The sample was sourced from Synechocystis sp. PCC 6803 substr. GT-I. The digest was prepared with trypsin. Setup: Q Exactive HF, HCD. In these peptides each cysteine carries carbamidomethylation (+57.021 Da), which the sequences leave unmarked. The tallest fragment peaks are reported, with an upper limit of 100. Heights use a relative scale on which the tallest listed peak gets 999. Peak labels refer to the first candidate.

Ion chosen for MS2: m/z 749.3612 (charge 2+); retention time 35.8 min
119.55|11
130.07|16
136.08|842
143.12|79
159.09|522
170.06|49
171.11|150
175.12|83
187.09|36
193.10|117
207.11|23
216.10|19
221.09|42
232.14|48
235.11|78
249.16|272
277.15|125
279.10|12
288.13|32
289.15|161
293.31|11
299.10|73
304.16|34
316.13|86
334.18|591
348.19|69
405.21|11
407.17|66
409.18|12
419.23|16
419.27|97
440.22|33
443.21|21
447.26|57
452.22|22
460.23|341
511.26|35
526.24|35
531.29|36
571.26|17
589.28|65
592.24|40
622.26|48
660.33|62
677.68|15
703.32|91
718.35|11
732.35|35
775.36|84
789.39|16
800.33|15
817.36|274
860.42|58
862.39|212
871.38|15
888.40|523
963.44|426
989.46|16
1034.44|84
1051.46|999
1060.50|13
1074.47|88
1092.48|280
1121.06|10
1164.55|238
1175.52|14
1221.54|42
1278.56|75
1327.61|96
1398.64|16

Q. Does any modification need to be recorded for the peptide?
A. The answer is no.

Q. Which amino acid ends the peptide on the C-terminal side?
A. It is arginine (R).

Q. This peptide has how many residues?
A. Peptide length = 13 residues.

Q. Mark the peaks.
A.
175.12,y1
232.14,y2
460.23,y4
589.28,y5
703.32,y6
817.36,y7
409.18,y7++
888.40,y8
1051.46,y9
526.24,y9++
1164.55,y10
1327.61,y11
1398.64,y12
171.11,b2
334.18,b3
447.26,b4
443.21,y4-NH3
571.26,y5-H2O
800.33,y7-NH3
871.38,y8-NH3
1034.44,y9-NH3
143.12,a2
419.27,a4
207.11,int AY-CO
235.11,int AY
249.16,int YI-CO
277.15,int YI
348.19,int AYI
440.22,int YIY
511.26,int AYIY
136.08,Imm-Y

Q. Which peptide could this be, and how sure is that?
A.
- VAYIYANNEPMGR [99%]
Further peaks fit a co-eluting peptide: GYWETSDENLER, 2+, precursor 749.83. Ions: b2 221.09, y2 304.16, b3 407.17, y4 531.29, y5 660.33, y6 775.36, y7 862.39, y8 963.44, y9 1092.48, y10 1278.56